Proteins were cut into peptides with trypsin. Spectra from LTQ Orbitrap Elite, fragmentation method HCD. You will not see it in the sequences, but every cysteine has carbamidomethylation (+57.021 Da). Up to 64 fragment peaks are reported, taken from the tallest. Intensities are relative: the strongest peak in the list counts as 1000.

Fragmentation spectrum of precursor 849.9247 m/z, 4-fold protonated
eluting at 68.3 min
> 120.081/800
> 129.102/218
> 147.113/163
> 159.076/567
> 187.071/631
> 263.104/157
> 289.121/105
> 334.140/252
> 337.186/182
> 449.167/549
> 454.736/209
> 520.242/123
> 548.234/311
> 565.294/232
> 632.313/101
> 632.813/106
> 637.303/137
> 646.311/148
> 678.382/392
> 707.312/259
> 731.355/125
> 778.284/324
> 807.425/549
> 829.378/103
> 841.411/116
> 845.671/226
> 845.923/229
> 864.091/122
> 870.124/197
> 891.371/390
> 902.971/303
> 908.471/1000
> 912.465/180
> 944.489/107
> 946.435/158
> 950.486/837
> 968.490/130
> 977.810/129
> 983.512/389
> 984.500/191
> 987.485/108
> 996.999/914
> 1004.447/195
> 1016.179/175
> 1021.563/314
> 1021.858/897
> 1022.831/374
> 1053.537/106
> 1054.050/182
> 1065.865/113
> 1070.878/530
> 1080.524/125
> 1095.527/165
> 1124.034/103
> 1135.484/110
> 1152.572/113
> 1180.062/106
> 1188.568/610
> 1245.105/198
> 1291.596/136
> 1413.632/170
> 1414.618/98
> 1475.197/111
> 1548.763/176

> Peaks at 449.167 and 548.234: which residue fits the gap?
They sit 99.067 apart, and that matches valine (V) (residue mass 99.068).

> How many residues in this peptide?
Length: 30 residues.

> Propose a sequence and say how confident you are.
- DAFDVNQRPTFLGMGAKPVDSELTELDIW(+3.99)K (fairly confident, 90%)

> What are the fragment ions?
* 147.113 = y1
* 337.186 = y2
* 565.294 = y4
* 678.382 = y5
* 807.425 = y6
* 908.471 = y7
* 454.736 = y7++
* 1021.563 = y8
* 1548.763 = y13
* 902.971 = y16++
* 968.490 = y17++
* 996.999 = y18++
* 1053.537 = y19++
* 912.465 = y24+++
* 950.486 = y25+++
* 983.512 = y26+++
* 1021.858 = y27+++
* 1070.878 = y28+++
* 187.071 = b2
* 334.140 = b3
* 449.167 = b4
* 548.234 = b5
* 946.435 = b8
* 1291.596 = b11
* 646.311 = b11++
* 731.355 = b13++
* 1080.524 = b20++
* 1124.034 = b21++
* 1188.568 = b22++
* 1245.105 = b23++
* 864.091 = b24+++
* 129.102 = y1-H2O
* 637.303 = b11-H2O++
* 1180.062 = b22-NH3++
* 159.076 = a2
* 520.242 = a5
* 845.671 = prec-NH3++++
* 263.104 = int FD
* 120.081 = Imm-F
* 845.923 = prec-NH3++++ iso1

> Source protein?
Pre-mRNA-splicing factor cwf28 (cwf28, O43031), residues 214 to 243.

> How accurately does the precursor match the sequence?
Theoretical m/z = 849.9250, thus error = -0.3 ppm.